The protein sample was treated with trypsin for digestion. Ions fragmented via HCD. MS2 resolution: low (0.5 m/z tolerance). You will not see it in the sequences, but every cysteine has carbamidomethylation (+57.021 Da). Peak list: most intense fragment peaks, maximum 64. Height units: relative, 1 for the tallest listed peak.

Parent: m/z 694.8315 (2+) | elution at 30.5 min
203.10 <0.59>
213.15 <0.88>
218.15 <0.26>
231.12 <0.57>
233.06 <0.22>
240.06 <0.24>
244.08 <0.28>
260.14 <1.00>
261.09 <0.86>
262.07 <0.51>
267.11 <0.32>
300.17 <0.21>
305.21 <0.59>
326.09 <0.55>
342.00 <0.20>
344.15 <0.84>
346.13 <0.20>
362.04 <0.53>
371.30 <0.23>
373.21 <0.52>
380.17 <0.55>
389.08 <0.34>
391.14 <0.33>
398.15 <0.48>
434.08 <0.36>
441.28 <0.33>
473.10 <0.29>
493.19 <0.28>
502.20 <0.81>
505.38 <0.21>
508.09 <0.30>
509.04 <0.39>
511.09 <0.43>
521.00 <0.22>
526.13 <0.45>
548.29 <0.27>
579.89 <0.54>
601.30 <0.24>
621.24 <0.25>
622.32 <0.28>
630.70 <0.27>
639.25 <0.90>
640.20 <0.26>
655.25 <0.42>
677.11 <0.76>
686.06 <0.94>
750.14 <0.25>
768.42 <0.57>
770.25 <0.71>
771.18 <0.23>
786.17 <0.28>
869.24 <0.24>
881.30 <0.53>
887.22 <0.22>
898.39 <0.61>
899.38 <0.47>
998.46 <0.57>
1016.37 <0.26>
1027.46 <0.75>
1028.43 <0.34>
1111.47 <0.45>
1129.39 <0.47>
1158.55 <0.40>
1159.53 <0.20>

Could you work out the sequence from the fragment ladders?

Neutral mass 1387.648 Da (precursor m/z 694.8315, 2+).

y series, reading in from the C-terminus, initial value water plus a proton (19.018):
y2 260.14: +241.12 = a gap that may be K/Q + L/I (this step gives no order)
y3 373.21: +113.07 = L/I
y4 502.20: +128.99 = E
y5 639.25: +137.05 = H
y6 770.25: +131.00 = M
y7 898.39: +128.14 = K/Q
y8 1027.46: +129.07 = E
y9 1158.55: +131.09 = M
MH+ exceeds the last y ion by 230.11, corresponding to a gap that may be D + D, or E + T, or M + V (this step gives no order)

b ladder as read from the N-terminus, with a proton (1.007) as the base:
b2 231.12: +230.11 = a gap that may be D + D, or E + T, or M + V (this step gives no order)
b3 362.04: +130.92 = M
b? 750.14: +388.10 = a stretch of undetermined residues
b? 887.22: +137.08 = H
b? 1016.37: +129.15 = E
b? 1129.39: +113.02 = L/I
The whole peptide (MH+ - H2O) lies 241.26 above the last b ion, matching a gap that may be K/Q + L/I (this step gives no order)

What the steps support is (230.11 Da)ME(K/Q)MHEL(241.12 Da); they leave the rest open. I and L are not distinguished.

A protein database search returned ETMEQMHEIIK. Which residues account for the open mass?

230.11 Da is ET, whose residues add up to 230.090.
241.12 Da is IK, whose residues add up to 241.179.
Peptide mass: 1387.648 Da (calculated).

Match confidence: 99%
Identified fragments:
203.10 → a2
231.12 → b2
260.14 → y2
362.04 → b3
373.21 → y3
473.10 → b4-H2O
502.20 → y4
505.38 → y8-H2O++
579.89 → y9++
621.24 → y10-H2O++ or y5-H2O
622.32 → y5-NH3
630.70 → y10++
639.25 → y5
640.20 → y5 isotope
686.06 → precursor-H2O++
750.14 → b6
770.25 → y6
771.18 → y6 isotope
869.24 → b7-H2O
887.22 → b7
898.39 → y7
1016.37 → b8
1027.46 → y8
1028.43 → y8 isotope
1129.39 → b9
1158.55 → y9
1159.53 → y9 isotope